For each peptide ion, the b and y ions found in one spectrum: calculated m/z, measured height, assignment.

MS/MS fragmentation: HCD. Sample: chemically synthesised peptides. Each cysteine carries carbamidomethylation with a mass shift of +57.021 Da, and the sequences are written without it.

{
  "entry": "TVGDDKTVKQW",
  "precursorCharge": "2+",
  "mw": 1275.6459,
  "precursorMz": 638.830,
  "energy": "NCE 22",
  "mz_array": [536.785,538.772,1076.537,944.505,201.123,333.156,816.410,616.294,461.251,588.306,904.489,205.097,373.172,661.367,789.462,488.199,1072.563,717.341,560.319,472.756,1019.516,452.748,258.145,510.261],
  "intensity_array": [100,83,60,54,45,36,28,19,18,15,14,13,11,10,10,9,8,8,5,4,3,3,3,3],
  "ion": ["b10²⁺","y9²⁺","y9","b9","b2","y2","b8","b6","y3","y10²⁺","y7","y1","b4","y5","y6","b5","b10","b7","y4","b9²⁺","y8","y7²⁺","b3","y8²⁺"]
}

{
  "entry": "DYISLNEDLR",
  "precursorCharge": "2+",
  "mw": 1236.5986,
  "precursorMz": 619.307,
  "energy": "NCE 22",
  "mz_array": [846.432,279.098,646.315,480.261,392.182,959.516,759.400,479.214,288.203,532.273,403.230,175.119,592.298,423.719,561.793,380.203,835.383,706.341,950.410,1063.494],
  "intensity_array": [100,74,31,31,27,26,19,10,7,6,4,3,2,1,1,1,1,1,1,1],
  "ion": ["y7","b2","y5","y8²⁺","b3","y8","y6","b4","y2","y4","y3","y1","b5","y7²⁺","y9²⁺","y6²⁺","b7","b6","b8","b9"]
}

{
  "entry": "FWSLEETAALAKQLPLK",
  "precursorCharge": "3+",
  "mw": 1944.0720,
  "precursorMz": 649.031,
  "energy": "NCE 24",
  "mz_array": [806.469,334.155,706.411,899.509,762.953,899.991,641.890,421.187,357.250,577.369,726.487,147.113,526.845,598.392,260.197],
  "intensity_array": [100,27,12,11,11,9,5,3,3,2,2,1,1,1,1],
  "ion": ["y15²⁺","b2","y13²⁺","y16²⁺","y14²⁺","b16²⁺","y12²⁺","b3","y3","y11²⁺","y6","y1","y10²⁺","y5","y2"]
}

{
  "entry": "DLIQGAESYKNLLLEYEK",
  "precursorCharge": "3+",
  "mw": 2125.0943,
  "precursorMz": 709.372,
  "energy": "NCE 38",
  "mz_array": [229.118,147.113,439.219,568.261,681.345,794.429,276.155,1021.556,1149.651,907.513,828.928,342.202,575.329,1312.715,1399.747,700.377,892.957,598.320],
  "intensity_array": [100,45,40,35,31,28,26,22,16,15,14,13,5,5,4,4,3,3],
  "ion": ["b2","y1","y3","y4","y5","y6","y2","y8","y9","y7","y14²⁺","b3","y9²⁺","y10","y11","y11²⁺","y15²⁺","b6"]
}

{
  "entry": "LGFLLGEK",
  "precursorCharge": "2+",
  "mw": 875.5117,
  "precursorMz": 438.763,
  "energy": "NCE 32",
  "mz_array": [763.435,333.177,446.261,318.181,559.345,171.113,706.413,147.113,276.155,431.265,353.710,280.176,223.634],
  "intensity_array": [100,89,86,57,45,39,34,24,14,6,2,1,1],
  "ion": ["y7","y3","y4","b3","y5","b2","y6","y1","y2","b4","y6²⁺","y5²⁺","y4²⁺"]
}

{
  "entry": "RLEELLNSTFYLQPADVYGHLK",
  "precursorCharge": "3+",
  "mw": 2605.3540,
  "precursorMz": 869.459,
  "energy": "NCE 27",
  "mz_array": [999.526,869.944,1203.637,500.267,1056.568,1366.700,1479.784,868.489,1127.584,702.370,1240.668,1607.843,1403.732,147.113,754.446],
  "intensity_array": [100,67,40,24,22,21,16,16,13,12,12,12,11,10,7],
  "ion": ["y9","y15²⁺","b10","y9²⁺","b9","b11","b12","b7","y10","y12²⁺","y11","b13","y12","y1","b6"]
}

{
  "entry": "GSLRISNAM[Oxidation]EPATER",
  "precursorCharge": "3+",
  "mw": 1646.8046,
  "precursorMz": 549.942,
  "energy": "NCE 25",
  "mz_array": [573.299,287.153,702.342,799.442,473.742,538.264,400.225,728.405,425.192,476.246,849.377,1075.520,175.119,614.362,405.209,946.477,460.711,414.246,304.162],
  "intensity_array": [100,38,31,26,17,16,13,11,10,9,8,8,6,6,6,6,5,4,3],
  "ion": ["y5","y5²⁺","y6","b8","b9²⁺","b10²⁺","b8²⁺","b7","y7²⁺","y4","y7","b10","y1","b6","y3","b9","y8²⁺","b4","y2"]
}

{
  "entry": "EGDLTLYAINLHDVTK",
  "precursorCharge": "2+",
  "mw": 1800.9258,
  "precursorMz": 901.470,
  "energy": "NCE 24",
  "mz_array": [1173.626,1010.563,248.160,1286.710,826.442,347.229,939.526,462.256,694.383,1387.758,599.315,302.098,147.113,516.230,750.925,792.377,629.314,863.415,1090.542],
  "intensity_array": [100,69,53,52,48,37,33,28,24,23,23,22,20,16,16,15,14,14,13],
  "ion": ["y10","y9","y2","y11","y7","y3","y8","y4","y12²⁺","y12","y5","b3","y1","b5","y13²⁺","b7","b6","b8","b10"]
}

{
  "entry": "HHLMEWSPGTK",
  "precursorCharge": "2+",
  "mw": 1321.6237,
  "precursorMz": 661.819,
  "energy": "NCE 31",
  "mz_array": [593.290,402.235,1048.513,275.125,935.429,489.267,921.404,1185.572,147.113,388.209,675.346,248.160,804.389,648.292,834.372,305.182,519.250,1075.478,1176.526],
  "intensity_array": [100,92,92,84,54,26,18,17,16,15,14,11,11,10,8,6,3,3,3],
  "ion": ["y10²⁺","y4","y9","b2","y8","y5","b7","y10","y1","b3","y6","y2","y7","b5","b6","y3","b4","b9","b10"]
}

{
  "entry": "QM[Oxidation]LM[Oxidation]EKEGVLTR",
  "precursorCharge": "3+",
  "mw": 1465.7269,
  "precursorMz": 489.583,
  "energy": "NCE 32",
  "mz_array": [545.341,389.251,674.383,596.324,539.782,276.167,488.319,175.119,401.743,466.264,931.521,802.478,276.101,669.841,195.129,244.663,665.263,337.695,536.221,397.183,1078.556,273.174,461.704],
  "intensity_array": [100,91,61,54,47,32,21,19,18,12,9,8,6,5,5,2,2,1,1,1,1,1,1],
  "ion": ["y5","y3","y6","y10²⁺","y9²⁺","y2","y4","y1","y7²⁺","y8²⁺","y8","y7","b2","y11²⁺","y3²⁺","y4²⁺","b5","y6²⁺","b4","b6²⁺","y9","y5²⁺","b7²⁺"]
}

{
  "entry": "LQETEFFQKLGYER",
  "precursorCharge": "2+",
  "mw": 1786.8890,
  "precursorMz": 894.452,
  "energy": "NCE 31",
  "mz_array": [242.150,524.246,1040.552,637.330,1187.621,765.425,893.484,1546.754,371.193,773.880,1417.711,175.119,1316.663,709.359,837.910,304.162,601.283,467.225,472.240,594.314,748.351,1264.657,658.835,520.780,1151.573,1613.785,1321.679,1484.742,1674.812,807.396,576.290],
  "intensity_array": [100,74,55,54,54,45,45,44,32,32,30,30,26,25,21,12,11,10,10,9,8,7,6,3,2,2,1,1,1,1,1],
  "ion": ["b2","y4","y8","y5","y9","y6","y7","y12","b3","y12²⁺","y11","y1","y10","y11²⁺","y13²⁺","y2","b5","y3","b4","y9²⁺","b6","b10","y10²⁺","y8²⁺","b9","b13","b11","b12","y13","b13²⁺","b9²⁺"]
}

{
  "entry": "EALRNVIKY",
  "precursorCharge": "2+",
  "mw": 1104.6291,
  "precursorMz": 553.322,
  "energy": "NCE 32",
  "mz_array": [796.468,683.383,310.176,584.315,924.562,182.081,342.195,470.272,462.785,423.260,905.557,201.087,792.473,488.801,976.594,636.372,292.661,314.171],
  "intensity_array": [100,51,36,11,9,7,5,3,3,2,2,2,2,1,1,1,1,1],
  "ion": ["b7","b6","y2","b5","b8","y1","b6²⁺","b4","b8²⁺","y3","y7","b2","y6","y8²⁺","y8","y5","b5²⁺","b3"]
}